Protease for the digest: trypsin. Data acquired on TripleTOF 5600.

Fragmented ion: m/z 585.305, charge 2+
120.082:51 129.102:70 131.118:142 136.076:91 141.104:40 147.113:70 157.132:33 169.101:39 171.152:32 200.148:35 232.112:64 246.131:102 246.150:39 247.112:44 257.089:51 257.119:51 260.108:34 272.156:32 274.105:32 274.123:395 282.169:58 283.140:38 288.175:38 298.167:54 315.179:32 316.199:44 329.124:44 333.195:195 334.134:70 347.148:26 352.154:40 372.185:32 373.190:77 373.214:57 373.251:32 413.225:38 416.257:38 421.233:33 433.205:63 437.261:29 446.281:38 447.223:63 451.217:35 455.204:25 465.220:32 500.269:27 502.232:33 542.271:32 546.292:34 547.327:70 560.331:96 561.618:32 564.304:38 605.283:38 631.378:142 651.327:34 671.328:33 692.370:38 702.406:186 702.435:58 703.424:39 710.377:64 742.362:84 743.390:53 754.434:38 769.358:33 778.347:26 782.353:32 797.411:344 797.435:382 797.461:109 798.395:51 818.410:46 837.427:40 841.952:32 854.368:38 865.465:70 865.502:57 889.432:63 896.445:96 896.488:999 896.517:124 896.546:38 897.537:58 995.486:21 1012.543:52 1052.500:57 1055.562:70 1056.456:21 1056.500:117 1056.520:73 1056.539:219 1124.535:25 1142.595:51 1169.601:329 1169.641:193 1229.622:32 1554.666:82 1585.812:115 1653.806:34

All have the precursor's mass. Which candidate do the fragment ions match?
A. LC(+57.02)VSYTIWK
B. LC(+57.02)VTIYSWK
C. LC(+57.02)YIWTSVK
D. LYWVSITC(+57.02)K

It is A, LC(+57.02)VSYTIWK. Matching the b and y ions to the spectrum gives 11 for A, 8 for B, 4 for C and 3 for D.

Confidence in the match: 99%
Identified fragments:
129.10: y1-H2O
136.08: immonium Y
147.11: y1
246.13: a2
274.12: b2
333.20: y2
373.19: b3
446.28: y3
451.22: internal VSYT
547.33: y4
605.28: b5-H2O
692.37: y5-H2O
710.38: y5
797.41: y6
837.43: b7
896.49: y7
1056.52: y8
1169.60: precursor